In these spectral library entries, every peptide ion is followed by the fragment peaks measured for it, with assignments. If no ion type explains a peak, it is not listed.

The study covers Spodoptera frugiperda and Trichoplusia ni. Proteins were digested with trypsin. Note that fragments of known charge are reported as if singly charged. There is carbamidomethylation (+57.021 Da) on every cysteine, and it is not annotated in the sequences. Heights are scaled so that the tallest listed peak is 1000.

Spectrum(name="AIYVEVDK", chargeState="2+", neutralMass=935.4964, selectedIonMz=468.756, mz=[752.382,157.134,262.139,490.250,589.319,136.076,361.208,392.183,185.129,472.242,147.113,229.118,129.102,201.124,326.135,865.463,244.131,130.087,348.191,344.143], relInt=[1000,990,374,333,302,300,251,251,186,115,104,95,93,73,29,22,20,19,19,15], label=["y6+","a2+","y2+","y4+","y5+","imm. Y","y3+","internal-YVE","b2+","y4-H2O+","y1+","internal-VE","y1-H2O+","internal-VE-CO","internal-EVD-H2O","y7+","y2-H2O+","y1-NH3+","b3+","internal-EVD"])
Estimated probability: 0.99

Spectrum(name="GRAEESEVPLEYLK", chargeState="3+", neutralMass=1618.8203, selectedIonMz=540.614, mz=[762.442,759.327,858.397,731.336,503.251,665.384,543.252,340.189,552.302,630.281,830.400,612.274,423.259,147.113,183.149,616.331,129.102,861.512,741.324,293.113,217.082,130.086,534.297,211.144,414.210,260.198,744.422,406.197,136.075,306.642,199.071], relInt=[1000,987,163,130,119,90,84,79,74,69,66,57,52,46,42,40,39,38,25,23,23,17,17,16,14,14,13,13,13,12,12], label=["y6+","b7+","b8+","a7+","internal-PLEY","y5+","b5+","internal-PLE","y4+","b6+","a8+","b6-H2O+","y3+","y1+","internal-PL-CO","internal-PLEYL","y1-H2O+","y7+","b7-H2O+","internal-EY","internal-ES","y1-NH3+","y4-H2O+","internal-PL","b4+","y2+","y6-H2O+","internal-LEY","imm. Y","b6-H2O++","internal-ES-H2O"])
Estimated probability: 0.99